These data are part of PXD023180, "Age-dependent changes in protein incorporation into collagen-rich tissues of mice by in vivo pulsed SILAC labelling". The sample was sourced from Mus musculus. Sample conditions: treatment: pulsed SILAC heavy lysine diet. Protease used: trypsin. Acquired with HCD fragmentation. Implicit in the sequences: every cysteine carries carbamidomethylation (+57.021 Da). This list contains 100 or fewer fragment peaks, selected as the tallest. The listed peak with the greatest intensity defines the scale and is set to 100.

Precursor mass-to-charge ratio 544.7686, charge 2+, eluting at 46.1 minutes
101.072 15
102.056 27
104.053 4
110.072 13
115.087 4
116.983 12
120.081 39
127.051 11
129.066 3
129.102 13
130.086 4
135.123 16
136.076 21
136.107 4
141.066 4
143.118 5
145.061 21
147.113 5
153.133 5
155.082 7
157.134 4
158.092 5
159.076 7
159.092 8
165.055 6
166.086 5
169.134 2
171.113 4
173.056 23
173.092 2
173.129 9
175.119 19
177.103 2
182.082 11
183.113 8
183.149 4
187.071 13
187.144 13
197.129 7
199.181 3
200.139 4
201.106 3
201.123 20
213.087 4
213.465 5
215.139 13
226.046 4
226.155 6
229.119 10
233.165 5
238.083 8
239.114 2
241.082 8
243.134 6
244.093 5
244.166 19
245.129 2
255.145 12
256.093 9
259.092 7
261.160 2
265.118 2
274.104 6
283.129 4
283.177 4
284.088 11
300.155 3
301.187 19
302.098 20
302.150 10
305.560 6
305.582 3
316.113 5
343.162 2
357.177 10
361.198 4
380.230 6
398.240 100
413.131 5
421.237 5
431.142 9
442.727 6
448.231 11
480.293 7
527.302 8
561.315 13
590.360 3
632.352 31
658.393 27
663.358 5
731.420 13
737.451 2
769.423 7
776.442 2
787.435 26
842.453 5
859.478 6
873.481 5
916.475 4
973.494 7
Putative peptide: N(deam)GEEIFPGPK
Confidence: 99%
Molecular formula: C49H73N11O17
Cleavages seen: 8 of 9
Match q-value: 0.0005
Protein: Myosin-binding protein C, slow-type (Mybpc1, A0A571BEN1)
Position in protein: 364-373
Order not shown by the fragments: I5-F6
Peak identities: 147.113: y1, 244.166: y2, 301.187: y3, 398.240: y4, 658.393: y6, 787.435: y7, 916.475: y8, 973.494: y9, 173.056: b2, 302.098: b3, 431.142: b4, 129.102: y1-18, 130.086: y1-17, 226.155: y2-18, 283.177: y3-18, 380.230: y4-18, 769.423: y7-18, 284.088: b3-18, 413.131: b4-18, 145.061: a2, 274.104: a3, 302.150: int FPG, 316.113: int GEE, 102.056: imm E, 120.081: imm F